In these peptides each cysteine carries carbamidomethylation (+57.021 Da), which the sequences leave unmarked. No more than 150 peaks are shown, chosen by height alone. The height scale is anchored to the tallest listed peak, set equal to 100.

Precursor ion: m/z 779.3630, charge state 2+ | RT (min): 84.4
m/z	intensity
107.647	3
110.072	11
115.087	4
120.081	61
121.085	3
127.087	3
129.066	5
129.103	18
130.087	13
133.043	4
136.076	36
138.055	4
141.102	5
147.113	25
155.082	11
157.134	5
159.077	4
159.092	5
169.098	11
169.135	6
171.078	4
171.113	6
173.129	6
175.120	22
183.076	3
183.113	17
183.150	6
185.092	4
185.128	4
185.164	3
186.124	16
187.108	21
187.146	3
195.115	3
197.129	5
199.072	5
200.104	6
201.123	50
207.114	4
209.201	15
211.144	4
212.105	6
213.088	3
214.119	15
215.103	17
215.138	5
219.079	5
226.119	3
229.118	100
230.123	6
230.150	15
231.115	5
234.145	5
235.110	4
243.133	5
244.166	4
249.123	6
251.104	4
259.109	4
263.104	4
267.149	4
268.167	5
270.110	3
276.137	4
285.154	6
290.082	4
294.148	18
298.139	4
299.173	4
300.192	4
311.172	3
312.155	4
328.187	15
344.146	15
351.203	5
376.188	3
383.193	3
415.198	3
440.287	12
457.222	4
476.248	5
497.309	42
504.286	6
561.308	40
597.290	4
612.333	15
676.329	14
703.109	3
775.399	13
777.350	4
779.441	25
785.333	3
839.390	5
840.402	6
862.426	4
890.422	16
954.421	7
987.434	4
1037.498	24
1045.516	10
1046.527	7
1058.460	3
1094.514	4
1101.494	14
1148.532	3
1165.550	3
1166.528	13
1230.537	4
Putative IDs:
- IDVEFDYDGPLM[+15.9949]K (prob. 0.99)
Modified residues: oxidation on M12
Chemical formula: C70H104N14O24S
Source protein: 4-aminobutyrate aminotransferase, mitochondrial (ABAT, A0ABI7WPM3)
Measured neutral mass: 1556.711 Da
Residues the ladder does not order: I1-D2, P10-L11
Peak annotations: 120.081 imm. F, 121.085 imm. F isotope, 127.087 int. GP-28, 129.103 y1-18, 130.087 y1-17, 136.076 imm. Y, 147.113 y1, 155.082 int. GP, 183.150 int. PL-28, 187.108 int. DV-28, 201.123 a2, 211.144 int. PL, 215.103 int. DV, 229.118 b2, 230.123 b2 isotope, 230.150 y2-64, 235.110 int. FD-28, 263.104 int. FD, 268.167 int. GPL, 270.110 int. DGP, 276.137 y2-18, 294.148 y2, 300.192 a3, 328.187 b3, 344.146 int. DVE, 376.188 int. VEF, 383.193 int. DGPL, 415.198 int. GPLM[+15.9949], 440.287 y4-64, 497.309 y5-64, 504.286 y4, 561.308 y5, 612.333 y6-64, 676.329 y6, 775.399 y7-64, 839.390 y7, 890.422 y8-64, 954.421 y8, 1037.498 y9-64, 1101.494 y9, 1230.537 y10

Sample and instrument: Organism of origin: Felis catus. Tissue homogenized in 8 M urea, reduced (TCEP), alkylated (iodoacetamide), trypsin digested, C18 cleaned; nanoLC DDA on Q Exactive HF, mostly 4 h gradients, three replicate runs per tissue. The protease here was trypsin. The spectra come from Q Exactive HF, and fragmentation was by HCD.